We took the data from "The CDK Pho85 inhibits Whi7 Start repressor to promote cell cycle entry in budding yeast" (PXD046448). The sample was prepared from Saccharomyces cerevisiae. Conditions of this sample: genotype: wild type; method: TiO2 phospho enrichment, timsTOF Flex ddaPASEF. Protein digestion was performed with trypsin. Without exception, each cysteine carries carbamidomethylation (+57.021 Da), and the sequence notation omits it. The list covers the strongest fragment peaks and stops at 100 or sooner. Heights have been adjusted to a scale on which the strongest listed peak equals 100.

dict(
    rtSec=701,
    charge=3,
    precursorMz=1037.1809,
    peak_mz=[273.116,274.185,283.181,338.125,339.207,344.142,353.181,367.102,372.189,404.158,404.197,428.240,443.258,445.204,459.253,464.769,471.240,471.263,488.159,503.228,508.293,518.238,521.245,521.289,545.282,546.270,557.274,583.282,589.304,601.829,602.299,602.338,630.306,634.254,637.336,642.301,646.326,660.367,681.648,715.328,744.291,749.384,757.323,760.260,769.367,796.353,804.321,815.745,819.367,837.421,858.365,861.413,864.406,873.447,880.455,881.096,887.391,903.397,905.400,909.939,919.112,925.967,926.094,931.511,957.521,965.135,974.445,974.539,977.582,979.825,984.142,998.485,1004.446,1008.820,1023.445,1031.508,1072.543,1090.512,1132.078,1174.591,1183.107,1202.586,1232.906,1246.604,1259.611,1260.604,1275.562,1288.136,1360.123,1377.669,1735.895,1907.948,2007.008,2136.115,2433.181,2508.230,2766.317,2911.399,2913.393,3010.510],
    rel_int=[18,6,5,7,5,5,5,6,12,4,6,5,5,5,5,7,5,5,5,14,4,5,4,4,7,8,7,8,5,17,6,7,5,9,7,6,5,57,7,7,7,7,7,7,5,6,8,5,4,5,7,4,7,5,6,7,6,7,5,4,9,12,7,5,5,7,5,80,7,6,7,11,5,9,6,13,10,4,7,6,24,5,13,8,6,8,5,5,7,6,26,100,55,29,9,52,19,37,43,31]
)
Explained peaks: y2 +VR (274.185) | y6 (660.367) | y9 +TGR (974.539) | y10^2 +D (545.282) | y11^2 +L (601.829) | y16 (1735.895) | y17^2 +D (925.967) | y18 +G (1907.948) | y19 +V (2007.008) | y24 (2508.230) | y28 (2911.399) | b5 (471.263) | b6 +M (602.299) | b12 (1202.586) | b13 +G (1259.611) | b13^2 (630.306) | y4-NH3 (459.253) | y8-H2O^2 (428.240) | y9-NH3 (957.521) | y10-NH3 (1072.543) | b4-H2O (339.207) | b7-NH3 (642.301) | a5 (443.258) | a12 (1174.591) | precursor-NH3^3 (1031.508) | int. VTGN (372.189) | int. TGNM (404.158) | int. SNDK (445.204) | b13 13C (1260.604)
Best hit: VVTGNMGSNDKVGDFVATDLDTGRPSTTVR - 0.90
Molecular formula: C129H213N39O48S | Calculated monoisotopic mass: 3108.5146 Da | Precursor mass error: +2.0 ppm | Explained intensity: 49% | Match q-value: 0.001 | Protein match: Desmoglein-1 (DSG1, Q02413) | Residues: 393-422 | Organism: Homo sapiens | Termini: one end was not made by the enzyme | Stretches of unproven order: T3-N5, G7-K11, F15-D19, T22-R24, P25-T28, V29-R30